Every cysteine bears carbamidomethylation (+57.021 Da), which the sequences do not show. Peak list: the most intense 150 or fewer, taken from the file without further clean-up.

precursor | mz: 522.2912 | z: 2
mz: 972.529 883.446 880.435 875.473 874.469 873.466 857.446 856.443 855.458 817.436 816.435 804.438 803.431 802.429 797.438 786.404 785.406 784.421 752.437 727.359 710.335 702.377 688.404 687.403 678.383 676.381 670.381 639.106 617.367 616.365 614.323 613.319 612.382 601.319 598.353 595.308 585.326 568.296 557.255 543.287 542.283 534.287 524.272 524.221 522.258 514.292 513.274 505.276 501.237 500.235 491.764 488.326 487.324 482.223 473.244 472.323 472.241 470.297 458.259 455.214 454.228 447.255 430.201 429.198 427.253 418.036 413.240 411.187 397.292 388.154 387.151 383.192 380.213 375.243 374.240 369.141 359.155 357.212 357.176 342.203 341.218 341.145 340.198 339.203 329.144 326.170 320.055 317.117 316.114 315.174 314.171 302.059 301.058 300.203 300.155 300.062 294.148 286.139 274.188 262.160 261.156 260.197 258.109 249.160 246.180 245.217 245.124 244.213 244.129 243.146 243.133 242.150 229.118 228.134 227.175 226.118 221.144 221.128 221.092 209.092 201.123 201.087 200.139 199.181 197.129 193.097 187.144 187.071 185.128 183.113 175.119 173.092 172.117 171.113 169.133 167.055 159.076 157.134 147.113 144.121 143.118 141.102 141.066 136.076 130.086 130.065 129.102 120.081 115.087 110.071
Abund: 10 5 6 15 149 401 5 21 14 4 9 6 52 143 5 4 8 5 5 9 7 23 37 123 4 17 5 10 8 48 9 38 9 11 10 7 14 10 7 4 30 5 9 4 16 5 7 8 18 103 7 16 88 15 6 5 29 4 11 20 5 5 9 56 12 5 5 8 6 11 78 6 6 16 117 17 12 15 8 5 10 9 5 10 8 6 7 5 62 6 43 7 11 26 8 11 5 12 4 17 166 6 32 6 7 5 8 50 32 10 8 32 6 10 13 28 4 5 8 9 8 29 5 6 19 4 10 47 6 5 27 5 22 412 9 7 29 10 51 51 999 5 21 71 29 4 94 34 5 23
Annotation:
y1 +K: 147.113
y2 +N: 261.156
y3 +L: 374.240
y4 +L: 487.324
y5 +E: 616.365
y6 +A: 687.403
y7 +D: 802.429
y8 +A: 873.466
y9 +V: 972.529
b2 +AV: 171.113
b3 +A: 242.150
b4 +D: 357.176
b6 +AE: 557.255
y1-H2O: 129.102
y1-NH3: 130.086
y2-H2O: 243.146
y2-NH3: 244.129
y3-NH3: 357.212
y4-NH3: 470.297
y5-H2O: 598.353
y6-NH3: 670.381
y7-H2O: 784.421
y7-NH3: 785.406
y8-H2O: 855.458
y8-NH3: 856.443
b9-NH3: 880.435
a2: 143.118
int AD-CO: 159.076
int AE-CO: 173.092
int AD: 187.071
int LL-CO: 199.181
int LN-CO: 200.139
int AE: 201.087
int LL: 227.175
int LN: 228.134
int EL: 243.133
int ADA: 258.109
int VAD: 286.139
int AEL: 314.171
int DAE: 316.114
int LLN: 341.218
int ADAE: 387.151
int AELL: 427.253
int DAEL: 429.198
a2 M+1: 144.121
b2 M+1: 172.117
y2 M+1: 262.160
int AEL M+1: 315.174
int DAE M+1: 317.117
y3 M+1: 375.243
int ADAE M+1: 388.154
int DAEL M+1: 430.201
y4 M+1: 488.326
y5 M+1: 617.367
y6 M+1: 688.404
y7-NH3 M+1: 786.404
y7 M+1: 803.431
y7 M+2: 804.438
y8-NH3 M+1: 857.446
y8 M+1: 874.469
y8 M+2: 875.473
Suggested sequence: AVADAELLNK - firm
Modified residues: none; Elemental formula: C45H78N12O16; Precursor error: +1.9 ppm; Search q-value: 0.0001; Organism: Entamoeba histolytica; Order taken from the database: none

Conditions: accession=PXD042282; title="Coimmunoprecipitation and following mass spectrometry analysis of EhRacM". The sample was sourced from Entamoeba histolytica HM-1:IMSS. The proteins underwent trypsin digestion. The data come from Orbitrap Fusion Lumos.